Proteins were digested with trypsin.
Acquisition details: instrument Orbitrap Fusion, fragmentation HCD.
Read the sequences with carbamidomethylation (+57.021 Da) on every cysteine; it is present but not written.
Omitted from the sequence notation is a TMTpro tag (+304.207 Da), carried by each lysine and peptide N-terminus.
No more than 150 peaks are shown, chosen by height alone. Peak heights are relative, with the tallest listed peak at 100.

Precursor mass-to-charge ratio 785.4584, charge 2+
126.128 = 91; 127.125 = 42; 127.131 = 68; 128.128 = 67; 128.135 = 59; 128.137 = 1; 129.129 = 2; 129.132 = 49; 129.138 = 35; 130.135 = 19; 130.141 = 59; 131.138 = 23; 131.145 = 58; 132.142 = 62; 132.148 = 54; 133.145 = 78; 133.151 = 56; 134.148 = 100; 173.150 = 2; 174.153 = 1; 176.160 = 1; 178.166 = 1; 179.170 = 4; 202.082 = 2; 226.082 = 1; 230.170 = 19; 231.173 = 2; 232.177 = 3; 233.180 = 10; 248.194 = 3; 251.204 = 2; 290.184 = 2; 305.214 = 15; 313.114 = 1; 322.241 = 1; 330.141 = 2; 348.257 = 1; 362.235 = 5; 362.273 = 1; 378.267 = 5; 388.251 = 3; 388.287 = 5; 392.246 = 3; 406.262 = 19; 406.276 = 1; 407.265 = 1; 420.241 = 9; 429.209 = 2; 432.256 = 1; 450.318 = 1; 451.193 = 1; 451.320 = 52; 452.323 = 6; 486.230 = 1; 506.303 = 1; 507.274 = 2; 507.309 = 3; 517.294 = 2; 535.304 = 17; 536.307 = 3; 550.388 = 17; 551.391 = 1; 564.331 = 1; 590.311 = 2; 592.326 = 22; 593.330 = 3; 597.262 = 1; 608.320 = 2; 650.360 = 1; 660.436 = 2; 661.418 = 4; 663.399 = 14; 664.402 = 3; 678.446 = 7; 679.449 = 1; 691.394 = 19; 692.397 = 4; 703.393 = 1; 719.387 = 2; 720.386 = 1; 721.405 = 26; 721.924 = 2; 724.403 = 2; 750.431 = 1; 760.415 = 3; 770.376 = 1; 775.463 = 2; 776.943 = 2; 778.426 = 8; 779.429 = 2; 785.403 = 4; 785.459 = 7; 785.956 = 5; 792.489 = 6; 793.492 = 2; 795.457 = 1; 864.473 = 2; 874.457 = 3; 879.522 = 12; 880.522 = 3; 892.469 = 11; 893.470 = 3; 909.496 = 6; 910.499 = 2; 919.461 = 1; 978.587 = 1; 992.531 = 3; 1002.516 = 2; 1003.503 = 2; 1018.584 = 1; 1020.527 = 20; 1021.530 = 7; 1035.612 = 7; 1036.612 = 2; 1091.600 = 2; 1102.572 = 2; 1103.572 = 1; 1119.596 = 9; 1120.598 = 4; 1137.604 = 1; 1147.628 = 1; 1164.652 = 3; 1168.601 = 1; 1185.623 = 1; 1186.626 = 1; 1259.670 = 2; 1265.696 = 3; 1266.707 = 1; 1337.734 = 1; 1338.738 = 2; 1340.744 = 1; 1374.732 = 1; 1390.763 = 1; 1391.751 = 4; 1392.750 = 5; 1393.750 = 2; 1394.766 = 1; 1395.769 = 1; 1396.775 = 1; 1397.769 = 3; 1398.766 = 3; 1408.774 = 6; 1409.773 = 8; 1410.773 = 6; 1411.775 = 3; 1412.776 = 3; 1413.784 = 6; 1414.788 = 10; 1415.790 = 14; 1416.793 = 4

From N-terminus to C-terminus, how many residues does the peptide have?
9 residues.

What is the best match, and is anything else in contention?
TEGVSNQVK (99%)

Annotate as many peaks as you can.
- reporter ion, 134.148
- reporter ion, 126.128
- reporter ion, 133.145
- reporter ion, 127.131
- reporter ion, 128.128
- reporter ion, 132.142
- reporter ion, 130.141
- reporter ion, 128.135
- reporter ion, 131.145
- reporter ion, 133.151
- reporter ion, 132.148
- y1, 451.320
- reporter ion, 129.132
- reporter ion, 127.125
- reporter ion, 129.138
- reporter ion, 131.138
- b3, 592.326
- b7, 1020.527
- reporter ion, 130.135
- b1, 406.262
- b4, 691.394
- y2, 550.388
- b2, 535.304
- tag ion, 305.214
- a4, 663.399
- y5, 879.522
- b6, 892.469
- b8, 1119.596
- b5, 778.426
- y3, 678.446
- prec²⁺, 785.459
- b7 M+1, 1021.530
- y7, 1035.612
- y4, 792.489
- y1 M+1, 452.323
- a1, 378.267
- prec²⁺ M+1, 785.956
- y3-NH3, 661.418
- b4 M+1, 692.397
- b8 M+1, 1120.598
- b6-H2O, 874.457
- b5-H2O, 760.415
- b3 M+1, 593.330
- b2 M+1, 536.307
- a7, 992.531
- y5 M+1, 880.522
- b6 M+1, 893.470
- a4 M+1, 664.402
- y8, 1164.652
- a2, 507.309
- a8, 1091.600
- a6, 864.473
- b7-NH3, 1003.503
- y3-H2O, 660.436
- b2-H2O, 517.294
- b5 M+1, 779.429
- internal SNQ, 330.141
- b7-H2O, 1002.516
- y4 M+1, 793.492
- internal SN, 202.082
- internal VSNQ, 429.209
- y7 M+1, 1036.612
- y4-NH3, 775.463
- prec-NH3²⁺, 776.943
- b8-NH3, 1102.572
- reporter ion, 129.129
- reporter ion, 128.137
- b8-NH3 M+1, 1103.572
- y2 M+1, 551.391
- b1 M+1, 407.265
- y3 M+1, 679.449
- a5, 750.431
- y6, 978.587
- y8-NH3, 1147.628
- y7-NH3, 1018.584
- a3, 564.331

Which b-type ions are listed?
b1, b2, b3, b4, b5, b6, b7 and b8.